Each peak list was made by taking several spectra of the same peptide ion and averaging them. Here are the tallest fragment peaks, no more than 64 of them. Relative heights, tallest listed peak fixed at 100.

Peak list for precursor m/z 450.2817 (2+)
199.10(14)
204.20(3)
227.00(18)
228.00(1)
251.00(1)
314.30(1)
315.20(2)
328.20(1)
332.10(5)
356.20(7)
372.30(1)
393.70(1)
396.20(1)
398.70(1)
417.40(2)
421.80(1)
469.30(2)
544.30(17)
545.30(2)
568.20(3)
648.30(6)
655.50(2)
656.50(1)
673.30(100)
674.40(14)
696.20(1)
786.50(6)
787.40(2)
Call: ILEIVQGK (almost certain, 99%)
PTMs: none
Monoisotopic mass: 898.5488 Da
Matched intensity: 89%
Backbone bonds with an ion: 6 of 7
Protein: Uncharacterized protein C11D3.15 (SPAC11D3.15, Q10094)
Position in protein: 51-58
Order not shown by the fragments: G7-K8
Fragment assignments:
199.10(14) a2
204.20(3) y2
227.00(18) b2
228.00(1) ?
251.00(1) ?
314.30(1) ?
315.20(2) ?
328.20(1) ?
332.10(5) y3
356.20(7) b3
372.30(1) ?
393.70(1) ?
396.20(1) ?
398.70(1) ?
417.40(2) ?
421.80(1) ?
469.30(2) b4
544.30(17) y5
545.30(2) y5 isotope
568.20(3) b5
648.30(6) ?
655.50(2) y6-H2O
656.50(1) ?
673.30(100) y6
674.40(14) y6 isotope
696.20(1) ?
786.50(6) y7
787.40(2) y7 isotope

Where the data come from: Organism: Schizosaccharomyces pombe. Fragmentation = CID. The fragment scans are low resolution (about ±0.5 m/z).